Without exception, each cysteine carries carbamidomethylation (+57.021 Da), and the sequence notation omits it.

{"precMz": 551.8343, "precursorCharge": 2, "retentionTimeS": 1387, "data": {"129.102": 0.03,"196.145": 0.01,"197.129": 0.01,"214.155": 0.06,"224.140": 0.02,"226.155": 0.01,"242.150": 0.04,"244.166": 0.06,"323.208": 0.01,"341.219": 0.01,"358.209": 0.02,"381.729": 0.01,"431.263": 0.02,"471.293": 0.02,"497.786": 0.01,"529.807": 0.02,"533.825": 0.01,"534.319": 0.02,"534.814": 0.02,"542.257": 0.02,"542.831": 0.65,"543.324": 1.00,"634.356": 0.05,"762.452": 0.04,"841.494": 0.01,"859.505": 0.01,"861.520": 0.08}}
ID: QIVKYINPK (firm)
Molecular formula: C52H87N13O13 | Calculated monoisotopic mass: 1101.6546 Da | Share of listed intensity explained: 95% | Neutral mass: 1101.654 Da
Peak labels: 244.166 y2; 358.209 y3; 471.293 y4; 634.356 y5; 762.452 y6; 381.729 y6^2+; 861.520 y7; 431.263 y7^2+; 242.150 b2; 341.219 b3; 859.505 b7; 129.102 y1-H2O; 224.140 b2-H2O; 323.208 b3-H2O; 226.155 b4-H2O^2+; 841.494 b7-H2O; 214.155 a2; 542.831 prec-H2O^2+; 543.324 prec-NH3^2+

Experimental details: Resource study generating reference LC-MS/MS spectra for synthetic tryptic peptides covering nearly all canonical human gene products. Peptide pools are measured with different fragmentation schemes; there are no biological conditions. Sample details: run type: standard. The peptide ions were fragmented by HCD. Sample: chemically synthesised peptides.